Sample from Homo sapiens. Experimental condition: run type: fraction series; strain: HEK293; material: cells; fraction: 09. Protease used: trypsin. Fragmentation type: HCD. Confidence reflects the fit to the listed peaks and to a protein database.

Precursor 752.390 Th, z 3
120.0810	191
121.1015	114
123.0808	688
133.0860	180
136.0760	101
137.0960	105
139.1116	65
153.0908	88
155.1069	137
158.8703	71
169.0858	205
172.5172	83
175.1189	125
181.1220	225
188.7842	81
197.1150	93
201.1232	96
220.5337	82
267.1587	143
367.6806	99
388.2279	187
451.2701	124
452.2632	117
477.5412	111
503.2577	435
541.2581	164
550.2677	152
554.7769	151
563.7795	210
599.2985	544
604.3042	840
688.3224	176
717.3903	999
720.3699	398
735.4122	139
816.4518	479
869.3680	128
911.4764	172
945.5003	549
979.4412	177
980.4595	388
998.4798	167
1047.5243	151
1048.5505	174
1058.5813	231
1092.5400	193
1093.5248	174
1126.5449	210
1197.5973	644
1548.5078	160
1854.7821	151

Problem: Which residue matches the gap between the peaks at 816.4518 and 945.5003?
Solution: The gap equals 129.0485 and corresponds to glutamate (E), which has a residue mass of 129.0426.

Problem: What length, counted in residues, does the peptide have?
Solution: 21 residues in total.

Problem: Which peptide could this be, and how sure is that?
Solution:
- AAELFHQ[Deamidated]LSQALEVLTDAAAR 0.95

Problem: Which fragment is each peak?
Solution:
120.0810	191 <imm(F)>
121.1015	114 <unassigned>
123.0808	688 <unassigned>
133.0860	180 <unassigned>
136.0760	101 <unassigned>
137.0960	105 <unassigned>
139.1116	65 <unassigned>
153.0908	88 <unassigned>
155.1069	137 <unassigned>
158.8703	71 <unassigned>
169.0858	205 <unassigned>
172.5172	83 <unassigned>
175.1189	125 <y1>
181.1220	225 <unassigned>
188.7842	81 <unassigned>
197.1150	93 <unassigned>
201.1232	96 <internal LS>
220.5337	82 <unassigned>
267.1587	143 <unassigned>
367.6806	99 <unassigned>
388.2279	187 <y4>
451.2701	124 <unassigned>
452.2632	117 <unassigned>
477.5412	111 <unassigned>
503.2577	435 <y5>
541.2581	164 <unassigned>
550.2677	152 <unassigned>
554.7769	151 <b10-H2O^2>
563.7795	210 <b10^2>
599.2985	544 <b11^2>
604.3042	840 <y6>
688.3224	176 <unassigned>
717.3903	999 <y7>
720.3699	398 <b13^2>
735.4122	139 <unassigned>
816.4518	479 <y8>
869.3680	128 <unassigned>
911.4764	172 <unassigned>
945.5003	549 <y9>
979.4412	177 <unassigned>
980.4595	388 <unassigned>
998.4798	167 <b9>
1047.5243	151 <unassigned>
1048.5505	174 <y19-NH3^2>
1058.5813	231 <y10>
1092.5400	193 <unassigned>
1093.5248	174 <unassigned>
1126.5449	210 <b10>
1197.5973	644 <b11>
1548.5078	160 <unassigned>
1854.7821	151 <unassigned>

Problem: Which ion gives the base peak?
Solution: m/z: 717.3903 | Ion: y7 | Description: the last 7 residues (LTDAAAR), charge 1+